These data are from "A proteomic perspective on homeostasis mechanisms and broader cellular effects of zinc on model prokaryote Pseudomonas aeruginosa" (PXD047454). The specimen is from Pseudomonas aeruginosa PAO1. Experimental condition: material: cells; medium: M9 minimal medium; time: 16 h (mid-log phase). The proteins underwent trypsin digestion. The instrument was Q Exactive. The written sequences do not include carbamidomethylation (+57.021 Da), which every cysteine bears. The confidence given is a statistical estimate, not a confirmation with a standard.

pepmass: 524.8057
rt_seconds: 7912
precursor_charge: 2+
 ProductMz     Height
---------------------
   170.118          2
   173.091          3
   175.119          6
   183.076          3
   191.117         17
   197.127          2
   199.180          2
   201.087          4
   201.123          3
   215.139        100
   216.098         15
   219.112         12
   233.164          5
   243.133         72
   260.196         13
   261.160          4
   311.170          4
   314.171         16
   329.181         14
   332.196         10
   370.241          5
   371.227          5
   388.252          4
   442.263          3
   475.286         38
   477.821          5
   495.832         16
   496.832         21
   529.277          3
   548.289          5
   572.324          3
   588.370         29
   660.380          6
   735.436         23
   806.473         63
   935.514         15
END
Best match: LEAFLSQLK
Certainty: firm
Competing matches: none found
PTMs: none; Elemental formula: C49H81N11O14; Theoretical neutral mass: 1047.5964 Da; Precursor error: +0.4 ppm; Matched intensity: 87%; Protein: 2-dehydro-3-deoxyphosphooctonate aldolase (kdsA, Q9ZFK4); Protein positions: 258-266; Species: Pseudomonas aeruginosa
Fragment assignments: {"internal-EA-28": 173.091, "internal-EA-18": 183.076, "internal-AF-28": 191.117, "internal-EA": 201.087, "internal-LS": 201.123, "a2": 215.139, "internal-SQ": 216.098, "internal-AF": 219.112, "internal-FL-28": 233.164, "b2": 243.133, "y2": 260.196, "internal-FL": 261.160, "internal-LSQ-18": 311.170, "b3": 314.171, "internal-LSQ": 329.181, "internal-AFL": 332.196, "y3-18": 370.241, "y3-17": 371.227, "y3": 388.252, "internal-LSQL": 442.263, "y4": 475.286, "y5": 588.370, "y6": 735.436, "y7": 806.473, "y8": 935.514}